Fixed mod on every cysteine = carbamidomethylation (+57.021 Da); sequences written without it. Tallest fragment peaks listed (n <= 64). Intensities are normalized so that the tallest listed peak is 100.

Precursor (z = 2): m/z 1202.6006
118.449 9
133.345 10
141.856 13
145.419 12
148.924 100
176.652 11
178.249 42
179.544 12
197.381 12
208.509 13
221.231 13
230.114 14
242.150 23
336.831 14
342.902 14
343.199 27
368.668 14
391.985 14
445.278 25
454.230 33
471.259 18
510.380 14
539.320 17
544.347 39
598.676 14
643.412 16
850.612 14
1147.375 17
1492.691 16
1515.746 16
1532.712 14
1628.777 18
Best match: QTLQIQLSSDNEM[Oxidation]QEVVVQAK (prob. 0.90)
Formula: C100H170N28O38S
Calculated mass: 2403.1952 Da
Measured neutral mass: 2403.187 Da
Order not fixed by the main ion series: Q1-T2, I5-S8, S9-E15, V18-K21
Explained peaks: {"b2+": 230.114, "b3+": 343.199, "y4+": 445.278, "b4-NH3+": 454.230, "b4+": 471.259, "y5+": 544.347, "y6+": 643.412, "y13+": 1492.691}

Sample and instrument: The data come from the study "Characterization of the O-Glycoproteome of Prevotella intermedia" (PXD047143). The sample was obtained from Prevotella intermedia ATCC 25611 = DSM 20706. Sample conditions: strain: ATCC 25611. The protease used was trypsin. Acquisition was done on Orbitrap Fusion Lumos.